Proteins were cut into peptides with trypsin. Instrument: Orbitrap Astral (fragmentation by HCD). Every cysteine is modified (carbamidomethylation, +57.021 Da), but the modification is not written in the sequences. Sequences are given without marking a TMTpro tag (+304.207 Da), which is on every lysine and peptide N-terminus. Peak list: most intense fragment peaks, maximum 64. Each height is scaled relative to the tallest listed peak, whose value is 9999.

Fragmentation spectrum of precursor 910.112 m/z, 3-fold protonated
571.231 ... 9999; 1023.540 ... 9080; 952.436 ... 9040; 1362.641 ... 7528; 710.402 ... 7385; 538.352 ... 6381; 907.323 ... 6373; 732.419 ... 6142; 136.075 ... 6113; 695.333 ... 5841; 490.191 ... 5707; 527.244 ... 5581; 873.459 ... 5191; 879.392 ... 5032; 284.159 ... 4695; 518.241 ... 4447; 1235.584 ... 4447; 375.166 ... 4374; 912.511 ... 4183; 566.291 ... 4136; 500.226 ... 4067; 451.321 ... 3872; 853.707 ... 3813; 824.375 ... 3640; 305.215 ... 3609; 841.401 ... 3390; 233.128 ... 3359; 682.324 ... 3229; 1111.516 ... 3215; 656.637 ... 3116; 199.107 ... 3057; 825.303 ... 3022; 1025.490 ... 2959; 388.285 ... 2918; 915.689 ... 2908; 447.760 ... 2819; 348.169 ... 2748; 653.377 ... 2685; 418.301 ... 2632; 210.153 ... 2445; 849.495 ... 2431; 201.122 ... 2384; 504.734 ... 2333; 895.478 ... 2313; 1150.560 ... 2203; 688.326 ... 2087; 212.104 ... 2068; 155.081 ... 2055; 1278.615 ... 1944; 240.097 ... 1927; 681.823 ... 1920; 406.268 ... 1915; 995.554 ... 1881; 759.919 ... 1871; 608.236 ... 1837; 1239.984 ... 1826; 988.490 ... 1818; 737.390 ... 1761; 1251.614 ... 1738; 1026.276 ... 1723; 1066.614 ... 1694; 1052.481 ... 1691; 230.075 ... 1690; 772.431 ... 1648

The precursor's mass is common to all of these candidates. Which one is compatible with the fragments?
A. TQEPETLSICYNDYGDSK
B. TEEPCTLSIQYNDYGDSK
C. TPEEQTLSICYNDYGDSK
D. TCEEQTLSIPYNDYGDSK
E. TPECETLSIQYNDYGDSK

D = TCEEQTLSIPYNDYGDSK. b and y ions matched to peaks: 7 for A, 7 for B, 7 for C, 13 for D and 7 for E.

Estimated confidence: confident, 99%
Assignments: 136.08 (immonium Y), 305.22 (tag ion), 375.17 (internal-PYN), 406.27 (b1), 451.32 (y1), 490.19 (internal-PYND), 538.35 (y2), 566.29 (b2), 653.38 (y3), 681.82 (y9^2), 695.33 (b3), 710.40 (y4), 824.38 (b4), 873.46 (y5), 952.44 (b5), 988.49 (y6), 1235.58 (b8-18), 1362.64 (y9)